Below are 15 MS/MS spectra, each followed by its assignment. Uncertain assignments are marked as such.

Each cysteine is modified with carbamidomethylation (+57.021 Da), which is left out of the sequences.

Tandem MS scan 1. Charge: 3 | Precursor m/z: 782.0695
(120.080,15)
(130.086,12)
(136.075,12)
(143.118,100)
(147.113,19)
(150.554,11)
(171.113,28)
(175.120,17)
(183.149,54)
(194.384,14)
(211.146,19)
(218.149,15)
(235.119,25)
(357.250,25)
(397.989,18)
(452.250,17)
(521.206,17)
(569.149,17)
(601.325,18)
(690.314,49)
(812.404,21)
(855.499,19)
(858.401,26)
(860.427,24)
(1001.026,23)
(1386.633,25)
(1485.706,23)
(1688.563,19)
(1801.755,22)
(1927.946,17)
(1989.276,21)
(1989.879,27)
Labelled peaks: {"imm. F": 120.080, "y1-NH3": 130.086, "a2": 143.118, "y1": 147.113, "b2": 171.113, "y2": 218.149, "y4": 452.250, "y15²⁺": 860.427, "y12": 1386.633, "y13": 1485.706}
Rank 1: GILNGVAPHVITNDDFTQSFAK (high, 90%)

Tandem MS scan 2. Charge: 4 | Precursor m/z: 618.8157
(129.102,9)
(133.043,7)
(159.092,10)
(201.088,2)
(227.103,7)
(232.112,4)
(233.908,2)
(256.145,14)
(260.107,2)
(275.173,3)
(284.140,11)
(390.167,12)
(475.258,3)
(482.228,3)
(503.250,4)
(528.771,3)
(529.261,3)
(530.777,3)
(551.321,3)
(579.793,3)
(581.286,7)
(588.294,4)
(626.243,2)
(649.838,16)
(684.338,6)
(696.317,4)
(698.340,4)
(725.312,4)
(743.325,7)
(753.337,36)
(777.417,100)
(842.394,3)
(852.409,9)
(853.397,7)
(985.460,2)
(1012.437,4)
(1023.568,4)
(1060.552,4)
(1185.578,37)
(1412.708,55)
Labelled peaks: {"y1-H2O": 129.102, "imm. W": 159.092, "internal AE": 201.088, "internal PE": 227.103, "internal PW-CO": 256.145, "y2": 275.173, "internal PW": 284.140, "internal PEY": 390.167, "internal PEYI": 503.250, "b11²⁺": 528.771, "y8²⁺": 530.777, "y4": 551.321, "b13²⁺": 649.838, "b14-NH3²⁺": 698.340, "y6": 777.417, "y8": 1060.552, "b12": 1185.578, "b14": 1412.708}
Rank 1: KTDDKPSGGVAELNPWPEYIQK (high, 90%)

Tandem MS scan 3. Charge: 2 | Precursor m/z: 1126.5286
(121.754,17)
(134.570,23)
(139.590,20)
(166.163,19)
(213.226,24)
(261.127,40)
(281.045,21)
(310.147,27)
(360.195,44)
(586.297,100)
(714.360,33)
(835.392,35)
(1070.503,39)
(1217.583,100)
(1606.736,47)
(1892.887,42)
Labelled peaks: {"b2": 261.127, "b3": 360.195, "y5": 586.297, "y6": 714.360, "y10": 1070.503, "y11": 1217.583, "y17": 1892.887}
Rank 1: M[Oxidation]LVGMVDCIFADVAQPDQAR (high, 90%)

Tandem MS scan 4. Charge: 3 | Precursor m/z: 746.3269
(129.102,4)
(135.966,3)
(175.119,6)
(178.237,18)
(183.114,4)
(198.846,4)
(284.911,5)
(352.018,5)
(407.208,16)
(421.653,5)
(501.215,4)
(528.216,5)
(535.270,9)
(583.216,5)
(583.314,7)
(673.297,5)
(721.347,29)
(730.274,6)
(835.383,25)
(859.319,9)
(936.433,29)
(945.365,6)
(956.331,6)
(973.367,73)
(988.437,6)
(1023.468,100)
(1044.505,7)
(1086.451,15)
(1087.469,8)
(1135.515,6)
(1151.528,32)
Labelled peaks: {"y1": 175.119, "y3": 407.208, "b7-NH3²⁺": 421.653, "y4": 535.270, "b5": 583.216, "y5": 721.347, "b6": 730.274, "y6": 835.383, "b7": 859.319, "y7": 936.433, "a8": 945.365, "b8-NH3": 956.331, "b8": 973.367, "y8": 1023.468, "b9": 1086.451, "y9": 1151.528}
Rank 1: NDTDHFENIQSTNWQTMR (very high, 99%)

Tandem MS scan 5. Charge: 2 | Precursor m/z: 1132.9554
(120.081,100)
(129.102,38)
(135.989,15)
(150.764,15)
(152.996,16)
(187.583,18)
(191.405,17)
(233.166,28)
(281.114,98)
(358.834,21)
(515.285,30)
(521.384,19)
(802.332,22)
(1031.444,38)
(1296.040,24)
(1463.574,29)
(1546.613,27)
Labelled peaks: {"imm. F": 120.081, "y2": 281.114, "b4": 515.285, "y7": 802.332, "b8": 1031.444, "b12": 1463.574, "b13-CH4SO": 1546.613}
Rank 1: KEEKEEEESDDDM[Oxidation]GFGLFD (low, 60%)

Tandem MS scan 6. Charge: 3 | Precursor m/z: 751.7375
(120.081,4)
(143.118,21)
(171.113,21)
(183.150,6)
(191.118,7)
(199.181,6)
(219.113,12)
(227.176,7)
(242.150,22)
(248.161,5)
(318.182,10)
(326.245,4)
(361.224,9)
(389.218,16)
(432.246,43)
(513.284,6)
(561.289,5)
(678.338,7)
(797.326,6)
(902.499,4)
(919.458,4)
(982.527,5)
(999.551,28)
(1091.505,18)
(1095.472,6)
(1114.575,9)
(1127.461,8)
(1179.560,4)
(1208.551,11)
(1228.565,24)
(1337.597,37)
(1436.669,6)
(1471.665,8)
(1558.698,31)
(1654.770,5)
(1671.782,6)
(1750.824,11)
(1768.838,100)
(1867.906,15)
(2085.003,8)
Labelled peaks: {"a2": 199.181, "b2": 227.176, "b3": 326.245, "y8": 902.499, "y9-NH3": 982.527, "y9": 999.551, "y10": 1114.575}
Rank 1: LLVLDEATANVDPNTDALIQK (high, 90%)

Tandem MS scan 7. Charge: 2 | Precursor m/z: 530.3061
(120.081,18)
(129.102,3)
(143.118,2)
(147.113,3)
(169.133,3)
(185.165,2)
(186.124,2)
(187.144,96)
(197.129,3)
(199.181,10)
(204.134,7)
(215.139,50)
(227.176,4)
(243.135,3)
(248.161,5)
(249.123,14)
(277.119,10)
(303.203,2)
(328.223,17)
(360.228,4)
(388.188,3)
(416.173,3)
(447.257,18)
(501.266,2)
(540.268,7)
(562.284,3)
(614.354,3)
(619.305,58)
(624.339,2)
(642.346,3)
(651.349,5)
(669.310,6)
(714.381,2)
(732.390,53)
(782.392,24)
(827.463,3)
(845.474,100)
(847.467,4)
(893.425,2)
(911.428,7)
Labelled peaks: {"y1-H2O": 129.102, "y1": 147.113, "y2-H2O": 186.124, "a2": 187.144, "b2-H2O": 197.129, "internal IL-CO": 199.181, "y2": 204.134, "b2": 215.139, "internal IL": 227.176, "y3": 303.203, "b3": 328.223, "y4": 360.228, "y5": 447.257, "y6": 562.284, "y7": 619.305, "y8-H2O": 714.381, "y8": 732.390, "y9-H2O": 827.463, "y9": 845.474}
Rank 1: TILLGDSGVGK (very high, 99%)

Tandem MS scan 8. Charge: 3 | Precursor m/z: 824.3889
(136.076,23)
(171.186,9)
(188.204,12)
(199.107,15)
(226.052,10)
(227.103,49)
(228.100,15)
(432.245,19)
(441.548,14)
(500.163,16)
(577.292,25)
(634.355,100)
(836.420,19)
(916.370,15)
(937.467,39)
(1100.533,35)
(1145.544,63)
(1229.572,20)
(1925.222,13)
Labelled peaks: {"imm. Y": 136.076, "internal PE-CO": 199.107, "internal PE": 227.103, "b5": 577.292, "y5": 634.355, "y7": 836.420, "y8": 937.467, "y9": 1100.533, "b10": 1145.544, "y10": 1229.572}
Rank 1: GPWVHPEIDNPEYTSDPNLYK (high, 90%)

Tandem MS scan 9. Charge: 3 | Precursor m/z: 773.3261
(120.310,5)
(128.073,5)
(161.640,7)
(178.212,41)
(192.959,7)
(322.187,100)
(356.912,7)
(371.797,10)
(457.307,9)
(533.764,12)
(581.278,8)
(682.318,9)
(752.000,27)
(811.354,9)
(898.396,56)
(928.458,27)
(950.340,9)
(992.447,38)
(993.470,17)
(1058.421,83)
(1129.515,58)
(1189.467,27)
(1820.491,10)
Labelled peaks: {"y2": 322.187, "y5": 581.278, "y6": 682.318, "prec-CH4SO³⁺": 752.000, "y7": 811.354, "y8": 898.396, "b8-CH4SO": 928.458, "b8": 992.447, "y9": 1058.421, "b9": 1129.515, "y10": 1189.467}
Rank 1: M[Oxidation]YDRPLAEHMCSETSGDFR (high, 90%)

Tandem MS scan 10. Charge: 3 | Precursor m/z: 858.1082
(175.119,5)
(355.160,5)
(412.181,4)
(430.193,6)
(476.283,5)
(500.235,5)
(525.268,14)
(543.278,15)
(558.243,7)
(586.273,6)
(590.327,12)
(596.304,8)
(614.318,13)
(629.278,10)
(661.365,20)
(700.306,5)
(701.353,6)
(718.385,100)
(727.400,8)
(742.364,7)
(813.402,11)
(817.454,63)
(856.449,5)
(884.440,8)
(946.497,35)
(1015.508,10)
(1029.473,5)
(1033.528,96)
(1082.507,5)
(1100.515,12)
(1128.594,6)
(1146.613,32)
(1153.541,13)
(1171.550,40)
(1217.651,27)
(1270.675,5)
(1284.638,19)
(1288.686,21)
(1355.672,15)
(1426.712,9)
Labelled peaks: {"y1": 175.119, "b4-H2O": 355.160, "b5-H2O": 412.181, "b5": 430.193, "y4": 476.283, "b6-H2O": 525.268, "b6": 543.278, "y5": 590.327, "b7-H2O": 596.304, "b7": 614.318, "y6": 661.365, "y7-NH3": 701.353, "y7": 718.385, "b8": 727.400, "y8": 817.454, "b9": 856.449, "y9": 946.497, "y10": 1033.528, "b11-H2O": 1082.507, "b11": 1100.515, "y11-H2O": 1128.594, "y11": 1146.613, "b12-H2O": 1153.541, "b12": 1171.550, "y12": 1217.651, "y13-H2O": 1270.675, "b13": 1284.638, "y13": 1288.686, "b14": 1355.672, "b15": 1426.712}
Rank 1: AATEGIAIEDEALAALSEVGANSTLR (very high, 99%)

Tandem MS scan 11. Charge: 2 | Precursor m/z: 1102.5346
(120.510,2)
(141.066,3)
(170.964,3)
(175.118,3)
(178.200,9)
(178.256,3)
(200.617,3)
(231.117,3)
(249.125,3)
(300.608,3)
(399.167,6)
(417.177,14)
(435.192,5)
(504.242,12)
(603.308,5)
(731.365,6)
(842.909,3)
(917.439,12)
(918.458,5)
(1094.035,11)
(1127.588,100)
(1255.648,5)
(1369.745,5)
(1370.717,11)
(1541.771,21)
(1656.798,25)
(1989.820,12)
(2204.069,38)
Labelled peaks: {"y1": 175.118, "a2": 249.125, "b4-H2O": 417.177, "b4": 435.192, "y4": 504.242, "y5": 603.308, "y6": 731.365, "y7": 917.439, "prec-NH3²⁺": 1094.035, "y9": 1127.588, "y11": 1369.745, "y13": 1541.771, "y14": 1656.798, "prec": 2204.069}
Rank 1: EFGTIDGDNKPIWQVAEER (very high, 99%)

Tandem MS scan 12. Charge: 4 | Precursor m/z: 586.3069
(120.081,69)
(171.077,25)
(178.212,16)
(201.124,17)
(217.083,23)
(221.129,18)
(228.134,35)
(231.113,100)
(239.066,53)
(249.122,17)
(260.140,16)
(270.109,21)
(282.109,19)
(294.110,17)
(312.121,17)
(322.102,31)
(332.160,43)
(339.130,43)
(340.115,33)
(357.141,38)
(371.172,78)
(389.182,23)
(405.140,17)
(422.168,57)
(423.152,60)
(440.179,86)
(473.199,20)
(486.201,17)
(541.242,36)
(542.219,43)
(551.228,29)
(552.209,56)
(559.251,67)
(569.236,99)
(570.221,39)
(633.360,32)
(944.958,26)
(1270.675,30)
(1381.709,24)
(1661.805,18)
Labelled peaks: {"imm. F": 120.081, "b2": 228.134, "y4-NH3²⁺": 260.140, "y5": 633.360, "y16²⁺": 944.958, "y11": 1270.675, "y12-NH3": 1381.709}
Rank 1: LNLIDLDM[Oxidation]QGSDHLKPEFLK (low, 60%)

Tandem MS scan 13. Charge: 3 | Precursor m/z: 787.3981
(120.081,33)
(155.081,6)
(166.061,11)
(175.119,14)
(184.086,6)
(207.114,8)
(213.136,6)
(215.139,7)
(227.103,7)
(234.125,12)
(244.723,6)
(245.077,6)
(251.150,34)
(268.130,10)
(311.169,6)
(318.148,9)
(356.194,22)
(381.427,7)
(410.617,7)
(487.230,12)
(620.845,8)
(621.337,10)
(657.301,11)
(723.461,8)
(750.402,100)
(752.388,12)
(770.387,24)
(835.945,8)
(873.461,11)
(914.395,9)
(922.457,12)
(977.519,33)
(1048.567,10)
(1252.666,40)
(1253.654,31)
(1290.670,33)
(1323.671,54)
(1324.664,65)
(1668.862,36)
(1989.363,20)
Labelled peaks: {"imm. F": 120.081, "y1": 175.119, "a2": 207.114, "internal PGY": 318.148, "y6": 750.402, "y9": 1048.567, "y11": 1252.666, "y15": 1668.862}
Rank 1: FSNLETPGYVGFANLPNQVHR (high, 90%)

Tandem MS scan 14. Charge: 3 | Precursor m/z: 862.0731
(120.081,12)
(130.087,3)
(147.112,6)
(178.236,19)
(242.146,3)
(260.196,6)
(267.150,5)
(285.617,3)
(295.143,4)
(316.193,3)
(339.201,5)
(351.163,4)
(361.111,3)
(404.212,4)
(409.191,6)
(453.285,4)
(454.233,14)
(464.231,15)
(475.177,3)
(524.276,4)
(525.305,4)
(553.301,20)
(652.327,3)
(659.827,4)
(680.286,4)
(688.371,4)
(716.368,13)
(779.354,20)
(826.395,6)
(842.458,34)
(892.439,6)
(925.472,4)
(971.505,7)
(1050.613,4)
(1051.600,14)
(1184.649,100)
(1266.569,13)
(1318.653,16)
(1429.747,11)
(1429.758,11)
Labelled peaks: {"y1-NH3": 130.087, "y1": 147.112, "y3": 404.212, "y11²⁺": 659.827, "b6": 680.286, "b7": 779.354, "y7": 842.458, "b8": 892.439, "y8": 971.505, "b11": 1266.569, "y11": 1318.653}
Rank 1: KGGNYCVLQMDPSYEPDLLEQK (high, 90%)

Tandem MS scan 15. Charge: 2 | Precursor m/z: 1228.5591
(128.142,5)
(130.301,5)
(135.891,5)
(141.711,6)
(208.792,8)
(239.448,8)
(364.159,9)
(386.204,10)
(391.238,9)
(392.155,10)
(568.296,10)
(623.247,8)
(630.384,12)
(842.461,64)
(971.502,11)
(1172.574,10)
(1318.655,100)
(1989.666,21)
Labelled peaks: {"a4": 364.159, "y3-H2O": 386.204, "b4": 392.155, "internal PDLLE": 568.296, "y5": 630.384, "y7": 842.461, "y8": 971.502, "y11": 1318.655}
Rank 1: GGNYCVLQMDPSYEPDLLEQK (high, 90%)

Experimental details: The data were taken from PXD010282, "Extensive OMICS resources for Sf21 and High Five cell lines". The study covers Spodoptera frugiperda and Trichoplusia ni. Protease: trypsin. Fragment peaks have been charge-reduced to 1+ wherever their charge could be determined.